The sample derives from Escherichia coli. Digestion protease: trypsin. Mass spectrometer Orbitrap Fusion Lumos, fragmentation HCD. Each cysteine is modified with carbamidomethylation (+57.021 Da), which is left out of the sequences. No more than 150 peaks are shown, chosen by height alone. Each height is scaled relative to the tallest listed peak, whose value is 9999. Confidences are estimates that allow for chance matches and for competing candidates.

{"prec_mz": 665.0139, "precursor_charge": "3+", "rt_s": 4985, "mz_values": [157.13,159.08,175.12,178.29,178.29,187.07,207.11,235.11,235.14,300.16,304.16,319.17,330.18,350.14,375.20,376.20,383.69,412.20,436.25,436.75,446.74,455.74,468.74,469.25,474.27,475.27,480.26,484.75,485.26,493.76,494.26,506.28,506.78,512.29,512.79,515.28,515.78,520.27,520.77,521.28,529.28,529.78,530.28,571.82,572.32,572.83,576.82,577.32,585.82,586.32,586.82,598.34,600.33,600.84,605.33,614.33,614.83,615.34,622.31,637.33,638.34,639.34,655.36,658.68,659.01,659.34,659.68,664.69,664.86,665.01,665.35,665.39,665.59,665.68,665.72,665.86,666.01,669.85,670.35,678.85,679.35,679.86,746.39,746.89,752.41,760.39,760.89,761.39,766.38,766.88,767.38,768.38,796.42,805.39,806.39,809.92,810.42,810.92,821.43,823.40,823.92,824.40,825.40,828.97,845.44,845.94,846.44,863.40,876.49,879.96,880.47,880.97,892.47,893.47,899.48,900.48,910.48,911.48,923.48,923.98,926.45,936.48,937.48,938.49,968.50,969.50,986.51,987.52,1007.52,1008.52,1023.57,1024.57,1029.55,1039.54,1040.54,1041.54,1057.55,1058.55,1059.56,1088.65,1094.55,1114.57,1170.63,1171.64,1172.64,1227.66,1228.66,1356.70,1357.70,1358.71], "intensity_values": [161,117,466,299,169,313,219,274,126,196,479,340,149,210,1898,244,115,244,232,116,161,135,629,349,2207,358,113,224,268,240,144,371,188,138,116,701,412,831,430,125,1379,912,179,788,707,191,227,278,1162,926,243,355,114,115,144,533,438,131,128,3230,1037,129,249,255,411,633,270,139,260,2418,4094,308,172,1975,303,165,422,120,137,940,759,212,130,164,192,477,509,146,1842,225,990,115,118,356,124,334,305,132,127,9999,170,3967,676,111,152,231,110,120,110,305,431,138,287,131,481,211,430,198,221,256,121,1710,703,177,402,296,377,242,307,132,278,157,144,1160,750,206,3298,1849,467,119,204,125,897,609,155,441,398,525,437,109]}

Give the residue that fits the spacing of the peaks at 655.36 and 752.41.
For a gap of 97.05, the match is proline (P), with residue mass 97.05.

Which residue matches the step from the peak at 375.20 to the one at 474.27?
The residue mass of valine (V) is 99.07, which matches the gap of 99.07.

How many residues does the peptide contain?
The peptide has 18 residues.

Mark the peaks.
- y7, 823.40
- precursor^3 M+1, 665.35
- y7 M+1, 824.40
- b10, 1057.55
- y5, 637.33
- precursor^3, 665.01
- y4, 474.27
- precursor^3 M+2, 665.68
- y3, 375.20
- b10 M+1, 1058.55
- y6, 766.38
- y8, 936.48
- b10^2, 529.28
- b11^2, 585.82
- b10-H2O, 1039.54
- y5 M+1, 638.34
- y6 M+1, 767.38
- b13^2, 678.85
- b11^2 M+1, 586.32
- b10^2 M+1, 529.78
- b11, 1170.63
- b10-H2O^2, 520.27
- b13^2 M+1, 679.35
- b10-H2O M+1, 1040.54
- y8 M+1, 937.48
- y7 M+2, 825.40
- precursor-H2O^3 M+1, 659.34
- y8^2, 468.74
- b11 M+1, 1171.64
- b12^2, 614.33
- b13, 1356.70
- b14^2 M+1, 760.89
- b8, 899.48
- y2, 304.16
- b14^2, 760.39
- b10 M+2, 1059.56
- y1, 175.12
- b12, 1227.66
- b12^2 M+1, 614.83
- b13 M+1, 1357.70
- y16^2 M+1, 880.47
- b10-H2O^2 M+1, 520.77
- precursor^3 M+3, 666.01
- precursor-H2O^3, 659.01
- b9-H2O, 968.50
- b12 M+1, 1228.66
- b9, 986.51
- y4 M+1, 475.27
- y7-H2O, 805.39
- b5, 598.34
- y8^2 M+1, 469.25
- y5^2, 319.17
- b15^2, 809.92
- internal-GE, 187.07
- y9, 1007.52
- b15^2 M+1, 810.42
- y16^2, 879.96
- b9-H2O M+1, 969.50
- b11-H2O^2 M+1, 577.32
- b2, 235.11
- precursor-H2O^3 M+2, 659.68
- b9-H2O^2 M+1, 485.26
- y17^2 M+1, 923.98
- b6, 655.36
- y3 M+1, 376.20
- y7^2, 412.20
- b11^2 M+2, 586.82
- b9 M+1, 987.52
- b9^2, 493.76
- b16^2 M+1, 845.94
- b11-H2O^2, 576.82
- b9-H2O^2, 484.75
- y17^2, 923.48
- a2, 207.11
- b13^2 M+2, 679.86
- b8 M+1, 900.48
- internal-GEY, 350.14
- b10-H2O M+2, 1041.54
- y10, 1094.55
- internal-LGE, 300.16
- b7, 752.41
- b10^2 M+2, 530.28
- y8 M+2, 938.49
- b11 M+2, 1172.64
- b16^2, 845.44
- b3-H2O, 330.18
- b14^2 M+2, 761.39
- b12-H2O^2, 605.33
- b9^2 M+1, 494.26
- a10, 1029.55
- y16^2 M+2, 880.97
- b15^2 M+2, 810.92
- y9 M+1, 1008.52
- b12^2 M+2, 615.34
- y5 M+2, 639.34
- b10-H2O^2 M+2, 521.28
- y7-H2O M+1, 806.39
- internal-SA, 159.08
- y6^2, 383.69
- y6 M+2, 768.38
- b16^2 M+2, 846.44
- b13 M+2, 1358.71

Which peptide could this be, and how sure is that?
FSIIHGPFSALGEYVAER - firm, 99%

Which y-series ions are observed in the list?
y1, y2, y3, y4, y5, y6, y7, y8, y9, y10, y16 and y17.